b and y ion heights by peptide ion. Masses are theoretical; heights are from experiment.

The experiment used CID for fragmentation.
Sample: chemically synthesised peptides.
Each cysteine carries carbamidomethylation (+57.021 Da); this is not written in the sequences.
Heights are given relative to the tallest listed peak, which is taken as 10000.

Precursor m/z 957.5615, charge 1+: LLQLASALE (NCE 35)
355.2340  200 (b3), 468.3181  100 (b4), 539.3552  900 (b5),
603.3348  300 (y6), 626.3872  800 (b6), 697.4243  4099 (b7),
731.3934  300 (y7), 810.5084  10000 (b8)

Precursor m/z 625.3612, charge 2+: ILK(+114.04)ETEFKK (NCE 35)
227.1754  500 (b2), 275.2078  600 (y2), 276.1630  800 (y4++),
326.6869  200 (y5++), 414.7267  200 (b6++), 422.2762  2000 (y3),
469.3133  2900 (b3), 488.2609  600 (b7++), 512.2771  10000 (y7++),
551.3188  1100 (y4), 552.3084  1600 (b8++), 568.8192  8301 (y8++),
598.3559  3799 (b4), 652.3665  2900 (y5), 699.4036  500 (b5),
781.4091  4500 (y6), 828.4462  1600 (b6), 975.5146  1801 (b7),
1023.5469  4700 (y7), 1103.6095  1600 (b8), 1136.6310  200 (y8)

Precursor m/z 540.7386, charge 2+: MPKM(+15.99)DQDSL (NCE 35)
219.1339  1200 (y2), 229.1005  200 (b2), 334.1609  300 (y3),
357.1955  700 (b3), 374.1618  200 (b6++), 426.6920  500 (y7++),
431.6753  2300 (b7++), 462.2195  1000 (y4), 475.2184  10000 (y8++),
504.2309  400 (b4), 619.2578  1899 (b5), 724.2818  300 (y6),
747.3164  1100 (b6), 852.3768  1100 (y7), 862.3433  2100 (b7),
949.3754  2600 (b8)

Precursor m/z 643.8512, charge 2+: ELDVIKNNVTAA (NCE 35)
243.1339  1708 (b2), 262.1397  2683 (y3), 358.1609  1464 (b3),
359.1981  488 (y7++), 361.2082  244 (y4), 406.7292  244 (b7++),
457.2293  4146 (b4), 463.7507  488 (b8++), 465.2744  488 (y9++),
513.2849  2439 (b9++), 522.7878  975 (y10++), 563.8088  8291 (b10++),
570.3134  8779 (b5), 579.3299  2439 (y11++), 589.2940  2195 (y6),
599.3273  7075 (b11++), 698.4083  732 (b6), 717.3890  10000 (y7),
812.4512  732 (b7), 830.4730  7803 (y8), 926.4942  975 (b8),
929.5414  1708 (y9), 1025.5626  9023 (b9), 1044.5684  2927 (y10),
1126.6102  3171 (b10)

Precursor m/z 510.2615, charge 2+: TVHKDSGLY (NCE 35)
182.0812  800 (y1), 201.1234  400 (b2), 338.1823  500 (b3),
410.2034  10000 (y7++), 419.7245  2300 (b8++), 459.7376  300 (y8++),
581.3042  100 (b5), 668.3362  100 (b6), 682.3406  900 (y6),
725.3577  100 (b7), 819.3995  2100 (y7), 838.4418  1500 (b8)

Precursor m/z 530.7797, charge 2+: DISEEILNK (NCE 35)
229.1183  2400 (b2), 244.1656  300 (y4++), 261.1557  1300 (y2),
316.1503  400 (b3), 373.2082  2900 (y6++), 374.2398  1600 (y3),
416.7242  700 (y7++), 445.1929  500 (b4), 473.2662  600 (y8++),
487.3239  1400 (y4), 574.2355  500 (b5), 616.3665  1000 (y5),
687.3196  1200 (b6), 745.4091  1000 (y6), 800.4036  1500 (b7),
832.4411  10000 (y7), 914.4465  600 (b8)

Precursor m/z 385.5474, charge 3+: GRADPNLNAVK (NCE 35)
147.1128  2786 (y1), 200.6006  506 (b4++), 216.1343  127 (y4++),
246.1812  886 (y2), 249.1270  759 (b5++), 272.6763  1140 (y5++),
306.1484  5317 (b6++), 317.2183  4177 (y3), 329.6978  127 (y6++),
362.6905  7974 (b7++), 378.2242  10000 (y7++), 400.1939  6836 (b4),
419.7119  886 (b8++), 431.2613  7090 (y4), 455.2305  1140 (b9++),
471.2562  253 (y9++), 497.2467  2913 (b5), 504.7647  3291 (b10++),
544.3453  4177 (y5), 611.2896  1898 (b6), 658.3882  253 (y6),
724.3737  127 (b7)